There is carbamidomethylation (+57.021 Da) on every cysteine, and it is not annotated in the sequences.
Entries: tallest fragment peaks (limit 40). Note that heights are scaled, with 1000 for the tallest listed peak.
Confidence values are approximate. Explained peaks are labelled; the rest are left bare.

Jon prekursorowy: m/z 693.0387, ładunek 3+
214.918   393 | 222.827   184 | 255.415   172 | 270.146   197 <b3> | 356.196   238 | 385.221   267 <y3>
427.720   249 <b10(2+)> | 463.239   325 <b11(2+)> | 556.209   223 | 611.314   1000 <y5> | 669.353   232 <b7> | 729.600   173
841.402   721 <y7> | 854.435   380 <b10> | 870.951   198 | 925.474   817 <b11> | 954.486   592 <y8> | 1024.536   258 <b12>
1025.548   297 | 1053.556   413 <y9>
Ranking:
#1 PATAGK[+72.0211]AGGAAVVITEPEHTK: 0.40

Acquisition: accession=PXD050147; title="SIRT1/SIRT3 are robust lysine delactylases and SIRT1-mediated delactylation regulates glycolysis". Taxon: Homo sapiens. Recorded for this sample: strain: HepG2; material: cells; health: hepatoblastoma; genotype: SIRT1 knockout; extract: lysine lactylation peptide enrichment (pan anti-Kla). Peptides were generated by digestion with trypsin. Spectra from Q Exactive HF, fragmentation method HCD.